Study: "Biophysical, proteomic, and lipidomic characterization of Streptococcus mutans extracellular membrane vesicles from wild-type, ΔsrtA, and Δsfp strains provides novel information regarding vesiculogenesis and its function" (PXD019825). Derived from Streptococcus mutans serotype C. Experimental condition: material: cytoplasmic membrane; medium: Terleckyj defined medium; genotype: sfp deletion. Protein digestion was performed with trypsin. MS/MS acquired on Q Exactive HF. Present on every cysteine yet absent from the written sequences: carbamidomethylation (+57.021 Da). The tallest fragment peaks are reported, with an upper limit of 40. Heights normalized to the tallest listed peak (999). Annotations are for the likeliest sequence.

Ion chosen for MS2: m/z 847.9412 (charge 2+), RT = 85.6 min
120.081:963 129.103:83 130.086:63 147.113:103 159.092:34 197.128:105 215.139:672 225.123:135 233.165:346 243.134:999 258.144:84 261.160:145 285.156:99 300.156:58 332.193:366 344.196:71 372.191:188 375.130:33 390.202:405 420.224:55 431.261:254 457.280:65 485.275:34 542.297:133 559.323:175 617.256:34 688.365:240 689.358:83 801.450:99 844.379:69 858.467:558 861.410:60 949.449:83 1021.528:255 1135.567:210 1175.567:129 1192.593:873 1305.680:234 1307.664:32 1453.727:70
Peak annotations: 147.113 = y1+ +K, 332.193 = y3+ +GQ, 431.261 = y4+ +V, 559.323 = y5+ +Q, 688.365 = y6+ +E, 801.450 = y7+ +L, 858.467 = y8+ +G, 1021.528 = y9+ +Y, 1135.567 = y10+ +N, 1192.593 = y11+ +G, 1305.680 = y12+ +I, 243.134 = b2+ +EL, 390.202 = b3+ +F, 129.103 = y1-H2O+, 130.086 = y1-NH3+, 258.144 = y2-NH3+, 1175.567 = y11-NH3+, 225.123 = b2-H2O+, 372.191 = b3-H2O+, 485.275 = b4-H2O+, 542.297 = b5-H2O+, 215.139 = a2+, 233.165 = internal-LF-CO, 261.160 = internal-LF, 285.156 = internal-IGN, 300.156 = internal-GLE, 120.081 = immonium F
Candidate sequences: {"ELFIGNYGLEQVGQK": 0.99}
Formula: C77H119N19O24
Precursor error: +0.2 ppm
Cleavages seen: 12 of 14
Taxon: Streptococcus mutans
Neutral mass: 1693.868 Da
Order taken from the database: E1-L2, G13-Q14